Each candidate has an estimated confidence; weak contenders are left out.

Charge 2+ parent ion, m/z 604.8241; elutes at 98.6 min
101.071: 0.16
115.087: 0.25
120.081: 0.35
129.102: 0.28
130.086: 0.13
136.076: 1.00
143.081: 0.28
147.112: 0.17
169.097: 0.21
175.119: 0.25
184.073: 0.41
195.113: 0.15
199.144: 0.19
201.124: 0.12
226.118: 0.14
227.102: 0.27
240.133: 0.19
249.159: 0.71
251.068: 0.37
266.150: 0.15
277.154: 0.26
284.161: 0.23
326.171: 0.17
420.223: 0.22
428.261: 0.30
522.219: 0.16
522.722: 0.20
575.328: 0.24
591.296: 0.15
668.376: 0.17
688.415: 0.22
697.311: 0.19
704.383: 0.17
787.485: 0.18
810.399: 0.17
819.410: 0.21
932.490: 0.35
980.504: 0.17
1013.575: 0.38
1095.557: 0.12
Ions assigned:
- 147.112: y1
- 591.296: y5
- 704.383: y6
- 819.410: y7
- 932.490: y8
- 1095.557: y9
- 277.154: b2
- 129.102: y1-H2O
- 130.086: y1-NH3
- 249.159: a2
- 136.076: imm(Y)
Putative IDs: {"IYLDISDEIK": "99%"}
Mods: none
Molecular formula: C55H89N11O19
Precursor error: +0.0 ppm
Explained intensity: 35%
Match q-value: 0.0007
Source protein: Phosphoribulokinase (D9Q98_007999, A0A9D4YU27)
Protein's organism: Chlorella vulgaris
Probable second peptide in the scan: AAAPAPPPQPEVLFPVGR (3+, m/z 605.34): b2 143.081, y1 175.119, y4 428.261, y5 575.328, y6 688.415, y7 787.485, y9 1013.575

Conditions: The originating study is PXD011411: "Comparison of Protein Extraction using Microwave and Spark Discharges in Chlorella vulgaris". Species: Chlorella vulgaris. Sample conditions: material: whole cells; treatment: spark discharge; extract: pellet; time: directly processed. Enzyme used for proteolysis: trypsin. Fragment spectra were generated by HCD and measured on Q Exactive.